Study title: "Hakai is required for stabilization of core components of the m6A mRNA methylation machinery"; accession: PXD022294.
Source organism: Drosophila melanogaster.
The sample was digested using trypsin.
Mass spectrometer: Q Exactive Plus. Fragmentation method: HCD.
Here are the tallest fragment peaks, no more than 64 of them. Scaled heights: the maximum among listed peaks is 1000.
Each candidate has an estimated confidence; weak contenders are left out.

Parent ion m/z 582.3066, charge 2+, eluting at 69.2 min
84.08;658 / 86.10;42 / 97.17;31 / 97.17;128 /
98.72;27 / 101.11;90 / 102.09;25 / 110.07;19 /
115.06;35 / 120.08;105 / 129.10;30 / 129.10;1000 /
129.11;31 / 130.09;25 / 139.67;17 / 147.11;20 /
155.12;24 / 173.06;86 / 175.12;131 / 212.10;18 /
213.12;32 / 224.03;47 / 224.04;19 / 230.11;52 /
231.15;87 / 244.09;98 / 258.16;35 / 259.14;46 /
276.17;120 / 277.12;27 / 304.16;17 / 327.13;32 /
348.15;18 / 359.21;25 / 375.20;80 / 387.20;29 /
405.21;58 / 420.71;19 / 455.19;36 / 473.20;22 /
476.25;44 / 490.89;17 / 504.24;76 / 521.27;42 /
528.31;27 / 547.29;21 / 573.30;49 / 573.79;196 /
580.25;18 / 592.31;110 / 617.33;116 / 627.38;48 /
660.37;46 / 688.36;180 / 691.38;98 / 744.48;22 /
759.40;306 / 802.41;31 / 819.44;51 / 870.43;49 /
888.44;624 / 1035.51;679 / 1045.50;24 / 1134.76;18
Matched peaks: 175.12 -> y1, 304.16 -> y2, 375.20 -> y3, 504.24 -> y4, 617.33 -> y5, 688.36 -> y6, 759.40 -> y7, 888.44 -> y8, 1035.51 -> y9, 276.17 -> b2, 405.21 -> b3, 476.25 -> b4, 547.29 -> b5, 660.37 -> b6, 870.43 -> y8-H2O, 258.16 -> b2-H2O, 259.14 -> b2-NH3, 387.20 -> b3-H2O, 101.11 -> a1, 573.30 -> precursor-H2O^2, 573.79 -> precursor-NH3^2, 277.12 -> FE internal, 348.15 -> FEA internal, 84.08 -> Imm-K-NH3, 86.10 -> Imm-L/I, 120.08 -> Imm-F
Peptide matches:
1. KFEAALEAER (99%)
Mods: none; Formula: C51H82N14O17; Theoretical neutral mass: 1162.5982 Da; Mass error: +0.4 ppm; Matched intensity: 61%; Bond coverage: 9 of 9; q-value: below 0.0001; Taxon: Drosophila melanogaster; Precursor neutral mass: 1162.599 Da
Apparently also in the isolation window: DGATQVANM(+15.99)IK, charge 2, m/z 582.29; its peaks: 147.11 -> y1, 173.06 -> b2, 244.09 -> b3, 473.20 -> b5, 521.27 -> y4, 592.31 -> y5, 691.38 -> y6, 819.44 -> y7